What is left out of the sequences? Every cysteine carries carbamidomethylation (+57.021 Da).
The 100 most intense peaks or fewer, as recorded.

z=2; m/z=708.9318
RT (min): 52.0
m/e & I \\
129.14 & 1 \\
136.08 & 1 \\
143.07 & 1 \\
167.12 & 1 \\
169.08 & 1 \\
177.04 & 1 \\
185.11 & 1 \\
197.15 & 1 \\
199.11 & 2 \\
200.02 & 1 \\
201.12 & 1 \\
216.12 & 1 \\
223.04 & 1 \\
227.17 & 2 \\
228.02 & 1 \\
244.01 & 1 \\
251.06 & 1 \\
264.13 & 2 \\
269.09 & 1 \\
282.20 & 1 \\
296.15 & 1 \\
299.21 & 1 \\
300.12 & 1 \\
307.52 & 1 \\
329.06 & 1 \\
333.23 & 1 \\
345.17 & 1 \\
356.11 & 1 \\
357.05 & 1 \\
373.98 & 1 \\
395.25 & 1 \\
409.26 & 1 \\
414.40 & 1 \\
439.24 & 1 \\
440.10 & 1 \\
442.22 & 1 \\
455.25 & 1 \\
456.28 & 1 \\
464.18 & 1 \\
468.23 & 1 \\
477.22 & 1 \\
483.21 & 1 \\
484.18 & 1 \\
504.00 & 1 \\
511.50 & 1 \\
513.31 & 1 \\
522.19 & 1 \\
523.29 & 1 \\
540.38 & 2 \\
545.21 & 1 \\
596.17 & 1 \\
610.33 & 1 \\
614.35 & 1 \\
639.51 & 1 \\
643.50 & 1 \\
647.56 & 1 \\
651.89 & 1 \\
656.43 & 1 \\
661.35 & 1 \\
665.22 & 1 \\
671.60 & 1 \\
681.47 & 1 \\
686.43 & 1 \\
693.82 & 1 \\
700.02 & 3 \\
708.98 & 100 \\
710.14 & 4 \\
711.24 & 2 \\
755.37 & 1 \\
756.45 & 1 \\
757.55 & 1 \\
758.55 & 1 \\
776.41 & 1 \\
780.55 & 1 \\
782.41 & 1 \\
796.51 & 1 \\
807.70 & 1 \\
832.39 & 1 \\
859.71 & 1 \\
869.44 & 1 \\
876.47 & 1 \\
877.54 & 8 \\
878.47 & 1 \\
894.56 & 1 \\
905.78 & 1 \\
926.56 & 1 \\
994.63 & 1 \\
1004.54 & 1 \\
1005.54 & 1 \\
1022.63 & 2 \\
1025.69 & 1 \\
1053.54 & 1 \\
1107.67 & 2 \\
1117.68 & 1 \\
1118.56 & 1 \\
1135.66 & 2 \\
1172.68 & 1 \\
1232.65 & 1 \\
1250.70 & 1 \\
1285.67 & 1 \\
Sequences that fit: {"ILFR(+10)PVASQLPR(+10)": "confident, 99%"}
Theoretical neutral mass: 1415.8516 Da
Mass error: -1.8 ppm
Share of listed intensity explained: 22%
Bonds covered: 9 of 11
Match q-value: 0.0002
Protein: Prohibitin 1 (PHB1, P35232)
Protein positions: 94-105
Species: Homo sapiens
Identified fragments: y1-H2O = 167.12; y1 = 185.11; a2 = 199.11; b2 = 227.17; y2-H2O = 264.13; y2 = 282.20; b3-H2O = 356.11; y3 = 395.25; y8^2 = 439.24; b4 = 540.38; y10^2 = 596.17; y5 = 610.33; y6 = 681.47; precursor-H2O^2 = 700.02; y7 = 780.55; b8-H2O = 876.47; y8 = 877.54; y8 13C = 878.47; b8 = 894.56; a9 = 994.63; b9-H2O = 1004.54; b9-NH3 = 1005.54; b9 = 1022.63; y9-H2O = 1025.69; a10 = 1107.67; b10-H2O = 1117.68; b10 = 1135.66; y10-H2O = 1172.68; b11 = 1232.65

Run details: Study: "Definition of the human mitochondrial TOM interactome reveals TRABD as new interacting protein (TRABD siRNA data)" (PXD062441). Sample source (organism): Homo sapiens. Recorded for this sample: strain: HEK293 Flp-In T-REx; material: whole cell lysate; medium: SILAC DMEM high glucose with 10% dialyzed FBS; time: 72 h after siRNA transfection; silac mix: TRABD siRNA versus non-targeting siRNA. The protease here was trypsin. Acquisition: HCD on Orbitrap Ascend. Fragment m/z values are accurate only to about 0.5.